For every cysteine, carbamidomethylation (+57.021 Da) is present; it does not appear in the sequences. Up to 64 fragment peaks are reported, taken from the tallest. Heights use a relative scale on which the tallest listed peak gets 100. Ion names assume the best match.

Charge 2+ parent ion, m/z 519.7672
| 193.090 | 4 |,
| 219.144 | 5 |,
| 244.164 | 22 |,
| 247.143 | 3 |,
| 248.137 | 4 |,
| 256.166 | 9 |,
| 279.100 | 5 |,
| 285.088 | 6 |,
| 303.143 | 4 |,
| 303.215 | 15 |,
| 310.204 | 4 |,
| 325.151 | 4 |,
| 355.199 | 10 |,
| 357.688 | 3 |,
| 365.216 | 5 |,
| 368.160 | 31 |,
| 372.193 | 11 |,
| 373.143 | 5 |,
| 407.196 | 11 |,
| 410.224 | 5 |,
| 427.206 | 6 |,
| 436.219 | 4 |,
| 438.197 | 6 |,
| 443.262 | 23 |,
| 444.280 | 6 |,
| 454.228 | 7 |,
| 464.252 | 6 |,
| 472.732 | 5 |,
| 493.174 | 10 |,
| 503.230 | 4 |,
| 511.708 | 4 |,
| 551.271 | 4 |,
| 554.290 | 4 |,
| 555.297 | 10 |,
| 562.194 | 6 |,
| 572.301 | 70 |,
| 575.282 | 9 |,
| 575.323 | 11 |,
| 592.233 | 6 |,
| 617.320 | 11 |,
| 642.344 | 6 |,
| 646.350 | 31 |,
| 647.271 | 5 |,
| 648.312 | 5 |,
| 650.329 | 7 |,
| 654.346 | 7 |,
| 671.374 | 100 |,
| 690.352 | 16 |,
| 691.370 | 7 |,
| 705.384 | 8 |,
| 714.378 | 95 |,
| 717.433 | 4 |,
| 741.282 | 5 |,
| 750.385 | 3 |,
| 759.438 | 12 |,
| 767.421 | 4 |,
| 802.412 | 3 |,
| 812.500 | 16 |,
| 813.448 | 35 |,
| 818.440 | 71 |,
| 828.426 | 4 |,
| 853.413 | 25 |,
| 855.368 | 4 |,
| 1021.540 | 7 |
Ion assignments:
  244.164 y_2 +PK
  443.262 y_4 +AQ
  572.301 y_5 +E
  671.374 y_6 +V
  818.440 y_7 +F
  368.160 b_3 +GYF
  355.199 y_3-NH3
  554.290 y_5-H2O
  654.346 y_6-NH3
Proposed sequence: GYFVEAQPK
Estimated probability: 99%
Molecular formula: C49H71N11O14 | Theoretical neutral mass: 1037.5182 Da | Mass error: +1.6 ppm | Cleavages seen: 5 of 8 | From protein: Serum amyloid P-component (APCS, P02743) | Residues: 141-149 | Species: Homo sapiens | Precursor neutral mass: 1037.520 Da

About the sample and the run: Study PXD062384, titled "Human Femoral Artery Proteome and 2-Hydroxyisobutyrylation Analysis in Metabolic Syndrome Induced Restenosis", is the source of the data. Source species: Homo sapiens. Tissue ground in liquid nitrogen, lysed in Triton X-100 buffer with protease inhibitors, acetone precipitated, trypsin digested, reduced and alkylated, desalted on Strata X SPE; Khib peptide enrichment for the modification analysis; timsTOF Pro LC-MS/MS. Digestion: trypsin. Which instrument? timsTOF Pro. The software merged each recognised isotope cluster into one peak at charge 1.